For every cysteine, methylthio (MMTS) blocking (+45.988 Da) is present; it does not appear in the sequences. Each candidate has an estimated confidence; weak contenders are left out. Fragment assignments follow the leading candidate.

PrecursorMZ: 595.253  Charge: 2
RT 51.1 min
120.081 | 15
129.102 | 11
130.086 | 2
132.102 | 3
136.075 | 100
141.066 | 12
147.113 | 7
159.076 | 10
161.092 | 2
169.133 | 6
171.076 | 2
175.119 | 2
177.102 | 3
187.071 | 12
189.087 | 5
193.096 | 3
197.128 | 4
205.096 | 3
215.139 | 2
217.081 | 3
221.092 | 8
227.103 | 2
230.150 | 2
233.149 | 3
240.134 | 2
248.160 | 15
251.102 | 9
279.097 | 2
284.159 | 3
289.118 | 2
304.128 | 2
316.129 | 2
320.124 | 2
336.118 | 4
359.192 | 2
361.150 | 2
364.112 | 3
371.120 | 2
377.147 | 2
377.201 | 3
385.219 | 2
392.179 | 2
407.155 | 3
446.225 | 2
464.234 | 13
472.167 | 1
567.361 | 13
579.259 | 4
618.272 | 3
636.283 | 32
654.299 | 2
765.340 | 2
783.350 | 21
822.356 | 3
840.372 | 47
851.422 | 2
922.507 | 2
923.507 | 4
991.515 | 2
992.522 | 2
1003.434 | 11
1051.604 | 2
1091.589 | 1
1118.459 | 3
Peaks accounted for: y1 +K 147.113, y2 +T 248.160, y3 +E 377.201, y4 +S 464.234, y5 +D 579.259, y6 +G 636.283, y7 +F 783.350, y7^2+ 392.179, y8 +G 840.372, y9 +Y 1003.434, y10 +D 1118.459, b2 +AD 187.071, b4 +YG 407.155, y1-18 129.102, y1-17 130.086, y2-18 230.150, y3-18 359.192, y4-18 446.225, y6-18 618.272, y7-18 765.340, y8-18 822.356, a2 159.076, int(GF-28) 177.102, int(SE-28) 189.087, int(YG-28) 193.096, int(GF) 205.096, int(SE) 217.081, int(YG) 221.092, int(DY-28) 251.102, int(DY) 279.097, int(FGD) 320.124, int(DYG) 336.118, int(GFGD) 377.147, F immonium 120.081, Y immonium 136.075
Call: ADYGFGDSETK (confidence 99%)
PTMs: none
Monoisotopic mass: 1188.4935 Da
Explained intensity: 80%
Backbone bonds with an ion: 10 of 10
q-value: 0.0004
From protein: peptidylprolyl isomerase (AXG93_2490s1560, A0A176W7I9)
Species: Marchantia polymorpha
Observed mass: 1188.491 Da
Residues the ladder does not order: none

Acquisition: The biological material was derived from Marchantia polymorpha. The sample was digested using trypsin. Instrument used: Orbitrap Exploris 480. Fragmentation used: HCD.